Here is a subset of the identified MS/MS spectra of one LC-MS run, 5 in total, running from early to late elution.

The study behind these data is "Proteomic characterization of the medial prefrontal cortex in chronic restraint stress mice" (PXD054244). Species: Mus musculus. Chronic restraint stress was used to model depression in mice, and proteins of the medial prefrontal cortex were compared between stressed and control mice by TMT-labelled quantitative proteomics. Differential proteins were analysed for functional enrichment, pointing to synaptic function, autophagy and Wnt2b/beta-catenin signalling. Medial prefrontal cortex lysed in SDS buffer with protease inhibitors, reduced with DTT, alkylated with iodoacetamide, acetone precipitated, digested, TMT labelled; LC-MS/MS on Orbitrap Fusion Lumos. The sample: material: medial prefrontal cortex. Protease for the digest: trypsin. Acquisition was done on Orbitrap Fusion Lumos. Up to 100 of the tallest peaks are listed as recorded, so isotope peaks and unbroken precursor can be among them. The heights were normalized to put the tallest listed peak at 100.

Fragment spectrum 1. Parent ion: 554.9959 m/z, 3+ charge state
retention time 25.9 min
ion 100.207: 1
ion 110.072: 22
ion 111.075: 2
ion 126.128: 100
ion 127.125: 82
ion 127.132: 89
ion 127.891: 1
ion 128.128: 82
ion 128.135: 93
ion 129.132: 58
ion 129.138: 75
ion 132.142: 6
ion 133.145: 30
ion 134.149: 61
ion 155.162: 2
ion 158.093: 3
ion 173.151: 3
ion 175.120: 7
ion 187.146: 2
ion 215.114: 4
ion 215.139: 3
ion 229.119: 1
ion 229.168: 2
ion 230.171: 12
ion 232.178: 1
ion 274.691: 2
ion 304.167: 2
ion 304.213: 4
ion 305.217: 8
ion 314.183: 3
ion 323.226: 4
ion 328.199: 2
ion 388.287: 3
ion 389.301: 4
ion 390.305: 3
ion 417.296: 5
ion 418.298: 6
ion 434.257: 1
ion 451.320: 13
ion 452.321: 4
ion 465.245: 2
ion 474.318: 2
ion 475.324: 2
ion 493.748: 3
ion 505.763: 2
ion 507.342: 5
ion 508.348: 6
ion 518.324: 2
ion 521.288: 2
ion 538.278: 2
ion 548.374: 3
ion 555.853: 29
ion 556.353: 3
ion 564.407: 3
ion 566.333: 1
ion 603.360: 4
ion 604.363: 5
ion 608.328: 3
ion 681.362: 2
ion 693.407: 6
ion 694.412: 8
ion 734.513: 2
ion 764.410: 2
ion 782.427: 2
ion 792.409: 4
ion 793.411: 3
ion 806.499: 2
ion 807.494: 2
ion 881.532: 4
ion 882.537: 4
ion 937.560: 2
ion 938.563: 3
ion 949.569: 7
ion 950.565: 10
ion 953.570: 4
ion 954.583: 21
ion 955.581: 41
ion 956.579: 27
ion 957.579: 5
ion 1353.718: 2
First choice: (+304.21)-ESSPSHGLLK(+304.21), high, 99%
Error: +3.7 ppm | Bond coverage: 8 of 9 | Protein match: Deubiquitinating protein VCPIP1 (Vcpip1, Q8CDG3) | Organism: Mus musculus
Fragment ions: 110.072: imm H | 111.075: imm H M+1 | 126.128: tag reporter | 127.125: tag reporter | 127.132: tag reporter | 128.128: tag reporter | 128.135: tag reporter | 129.132: tag reporter | 129.138: tag reporter | 132.142: tag reporter | 133.145: tag reporter | 134.149: tag reporter | 305.217: cleaved tag | 434.257: b1+ | 451.320: y1+ | 452.321: y1+ M+1 | 465.245: b6++ | 493.748: b7++ | 521.288: b2+ | 564.407: y2+ | 608.328: b3+ | 734.513: y4+ | 764.410: a5+ | 792.409: b5+ | 793.411: b5+ M+1

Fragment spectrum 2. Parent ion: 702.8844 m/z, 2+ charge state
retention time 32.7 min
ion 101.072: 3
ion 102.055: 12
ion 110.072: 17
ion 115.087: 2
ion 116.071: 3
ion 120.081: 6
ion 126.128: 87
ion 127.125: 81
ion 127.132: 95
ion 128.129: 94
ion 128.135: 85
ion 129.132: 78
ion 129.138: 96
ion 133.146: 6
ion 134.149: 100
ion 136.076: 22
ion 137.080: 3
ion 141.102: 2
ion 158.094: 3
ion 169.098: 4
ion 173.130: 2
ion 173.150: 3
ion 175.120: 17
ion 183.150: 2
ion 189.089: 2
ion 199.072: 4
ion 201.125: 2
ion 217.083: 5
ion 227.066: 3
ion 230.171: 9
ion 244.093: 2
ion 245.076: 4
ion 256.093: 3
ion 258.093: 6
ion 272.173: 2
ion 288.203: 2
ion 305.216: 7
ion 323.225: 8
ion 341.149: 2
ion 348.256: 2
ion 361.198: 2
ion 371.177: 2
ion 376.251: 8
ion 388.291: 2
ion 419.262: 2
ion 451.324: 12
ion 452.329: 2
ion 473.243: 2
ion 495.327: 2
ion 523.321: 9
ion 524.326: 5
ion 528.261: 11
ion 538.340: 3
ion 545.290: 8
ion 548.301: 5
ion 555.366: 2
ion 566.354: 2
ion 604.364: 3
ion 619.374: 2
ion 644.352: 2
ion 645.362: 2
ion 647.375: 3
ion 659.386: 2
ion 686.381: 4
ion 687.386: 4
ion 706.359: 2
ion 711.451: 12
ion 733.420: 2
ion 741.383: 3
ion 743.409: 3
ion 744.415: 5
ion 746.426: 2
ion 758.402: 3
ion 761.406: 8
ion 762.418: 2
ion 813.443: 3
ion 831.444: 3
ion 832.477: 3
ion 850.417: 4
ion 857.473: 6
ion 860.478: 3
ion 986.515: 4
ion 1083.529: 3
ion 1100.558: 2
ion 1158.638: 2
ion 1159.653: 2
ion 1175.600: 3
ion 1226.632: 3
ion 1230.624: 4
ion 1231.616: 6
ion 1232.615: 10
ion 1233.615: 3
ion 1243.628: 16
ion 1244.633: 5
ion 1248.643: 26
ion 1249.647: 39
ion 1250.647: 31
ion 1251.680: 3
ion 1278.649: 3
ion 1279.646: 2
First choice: (+304.21)-NEVNVPC(+57.02)LR, high, 99%
Error: +1.9 ppm | Bond coverage: 7 of 8 | Protein match: Protein furry homolog (Fry, E9Q8I9) | Organism: Mus musculus
Fragment ions: 102.055: imm E | 126.128: tag reporter | 127.125: tag reporter | 127.132: tag reporter | 128.129: tag reporter | 128.135: tag reporter | 129.132: tag reporter | 129.138: tag reporter | 133.146: tag reporter | 134.149: tag reporter | 158.094: y1-NH3+ | 175.120: y1+ | 288.203: y2+ | 305.216: cleaved tag | 371.177: internal PC(+57.02)L | 419.262: b1+ | 528.261: y4-NH3+ | 545.290: y4+ | 548.301: b2+ | 619.374: a3+ | 644.352: y5+ | 647.375: b3+ | 733.420: a4+ | 741.383: y6-NH3+ | 743.409: b4-H2O+ | 758.402: y6+ | 761.406: b4+ | 857.473: y7+ | 860.478: b5+ | 986.515: y8+ | 1100.558: b7-NH3+

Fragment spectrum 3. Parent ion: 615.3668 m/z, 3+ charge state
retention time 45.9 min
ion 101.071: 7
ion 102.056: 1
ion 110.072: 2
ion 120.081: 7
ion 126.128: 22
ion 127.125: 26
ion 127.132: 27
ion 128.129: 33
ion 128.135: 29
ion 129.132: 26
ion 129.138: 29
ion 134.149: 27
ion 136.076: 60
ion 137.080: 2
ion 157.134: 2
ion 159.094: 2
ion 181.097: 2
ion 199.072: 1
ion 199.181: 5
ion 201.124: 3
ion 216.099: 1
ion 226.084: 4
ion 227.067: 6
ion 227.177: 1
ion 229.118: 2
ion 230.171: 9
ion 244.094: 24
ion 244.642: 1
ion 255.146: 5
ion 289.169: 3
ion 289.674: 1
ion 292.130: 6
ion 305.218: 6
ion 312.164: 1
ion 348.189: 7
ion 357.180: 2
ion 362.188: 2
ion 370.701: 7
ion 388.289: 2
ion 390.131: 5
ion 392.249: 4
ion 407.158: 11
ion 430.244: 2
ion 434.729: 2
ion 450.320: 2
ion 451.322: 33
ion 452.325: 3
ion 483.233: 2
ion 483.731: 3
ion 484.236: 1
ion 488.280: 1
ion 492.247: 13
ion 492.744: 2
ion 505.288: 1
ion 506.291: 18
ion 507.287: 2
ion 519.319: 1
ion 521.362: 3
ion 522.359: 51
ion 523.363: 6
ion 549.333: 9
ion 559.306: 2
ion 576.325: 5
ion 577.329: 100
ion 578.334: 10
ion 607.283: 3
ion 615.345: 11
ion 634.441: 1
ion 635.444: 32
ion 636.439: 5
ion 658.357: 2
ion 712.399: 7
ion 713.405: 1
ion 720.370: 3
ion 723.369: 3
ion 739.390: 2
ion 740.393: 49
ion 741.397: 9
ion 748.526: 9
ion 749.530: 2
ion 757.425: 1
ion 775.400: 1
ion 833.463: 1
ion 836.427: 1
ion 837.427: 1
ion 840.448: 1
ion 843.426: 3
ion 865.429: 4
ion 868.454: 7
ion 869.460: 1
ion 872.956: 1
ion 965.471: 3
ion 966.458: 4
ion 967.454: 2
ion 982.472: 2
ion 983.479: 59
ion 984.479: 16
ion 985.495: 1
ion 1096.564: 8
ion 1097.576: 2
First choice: (+304.21)-SNAYQDLLLAK(+304.21), high, 99%
Error: +4.6 ppm | Bond coverage: 10 of 10 | Protein match: Regulator of G-protein signaling 6 (Rgs6, Q9Z2H2) | Organism: Mus musculus
Fragment ions: 101.071: imm Q | 126.128: tag reporter | 127.125: tag reporter | 127.132: tag reporter | 128.129: tag reporter | 128.135: tag reporter | 129.132: tag reporter | 129.138: tag reporter | 134.149: tag reporter | 136.076: imm Y | 137.080: imm Y M+1 | 199.181: internal LL-CO | 201.124: internal DL-CO | 216.099: internal QD-CO | 227.177: internal LL | 229.118: internal DL | 244.094: internal QD | 292.130: internal YQ | 305.218: cleaved tag | 357.180: internal QDL | 392.249: b1+ | 407.158: internal YQD | 451.322: y1+ | 452.325: y1+ M+1 | 488.280: b2-H2O+ | 506.291: b2+ | 522.359: y2+ | 523.363: y2+ M+1 | 549.333: a3+ | 577.329: b3+ | 578.334: b3+ M+1 | 635.444: y3+ | 712.399: a4+ | 713.405: a4+ M+1 | 723.369: b4-NH3+ | 740.393: b4+ | 741.397: b4+ M+1 | 748.526: y4+ | 749.530: y4+ M+1 | 868.454: b5+ | 869.460: b5+ M+1 | 965.471: b6-H2O+ | 966.458: b6-NH3+ | 967.454: b6-NH3+ M+1 | 983.479: b6+ | 984.479: b6+ M+1 | 1096.564: b7+ | 1097.576: b7+ M+1

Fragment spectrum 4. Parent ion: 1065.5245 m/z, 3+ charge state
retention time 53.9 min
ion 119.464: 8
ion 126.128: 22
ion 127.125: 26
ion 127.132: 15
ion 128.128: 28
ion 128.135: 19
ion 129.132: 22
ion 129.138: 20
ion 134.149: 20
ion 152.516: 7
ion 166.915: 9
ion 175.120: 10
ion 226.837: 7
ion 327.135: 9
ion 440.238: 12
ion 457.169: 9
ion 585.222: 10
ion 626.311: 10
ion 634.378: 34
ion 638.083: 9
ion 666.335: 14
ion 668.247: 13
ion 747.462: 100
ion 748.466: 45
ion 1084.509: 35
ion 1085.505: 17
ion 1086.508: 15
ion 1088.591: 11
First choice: (+304.21)-TVELPEDNETAVYTLMPMVMADQHR, fairly high, 90%
Error: +3.1 ppm | Bond coverage: 7 of 24 | Protein match: E3 ubiquitin-protein ligase HACE1 (Hace1, Q3U0D9) | Organism: Mus musculus
Fragment ions: 126.128: tag reporter | 127.125: tag reporter | 127.132: tag reporter | 128.128: tag reporter | 128.135: tag reporter | 129.132: tag reporter | 129.138: tag reporter | 134.149: tag reporter | 175.120: y1+ | 440.238: y3+ | 585.222: internal PEDNE | 626.311: y5+ | 634.378: b3+ | 747.462: b4+ | 748.466: b4+ M+1 | 1084.509: y9+ | 1085.505: y9+ M+1 | 1086.508: y9+ M+2 | 1088.591: b7+

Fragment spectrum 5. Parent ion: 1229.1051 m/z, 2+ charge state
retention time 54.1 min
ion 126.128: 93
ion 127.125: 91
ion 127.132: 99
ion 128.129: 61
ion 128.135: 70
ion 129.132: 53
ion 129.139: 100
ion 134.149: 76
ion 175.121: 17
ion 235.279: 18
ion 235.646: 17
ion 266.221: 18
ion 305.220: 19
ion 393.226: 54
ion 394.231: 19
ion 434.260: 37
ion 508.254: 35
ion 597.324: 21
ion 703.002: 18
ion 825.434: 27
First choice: (+304.21)-EYLDLTASNNFYVDDFAR, fairly high, 90%
Error: +5.5 ppm | Bond coverage: 6 of 17 | Protein match: UDP-glucose:glycoprotein glucosyltransferase 1 (Uggt1, Q6P5E4) | Organism: Mus musculus
Fragment ions: 126.128: tag reporter | 127.125: tag reporter | 127.132: tag reporter | 128.129: tag reporter | 128.135: tag reporter | 129.132: tag reporter | 129.139: tag reporter | 134.149: tag reporter | 175.121: y1+ | 393.226: y3+ | 394.231: y3+ M+1 | 434.260: b1+ | 508.254: y4+ | 597.324: b2+ | 825.434: b4+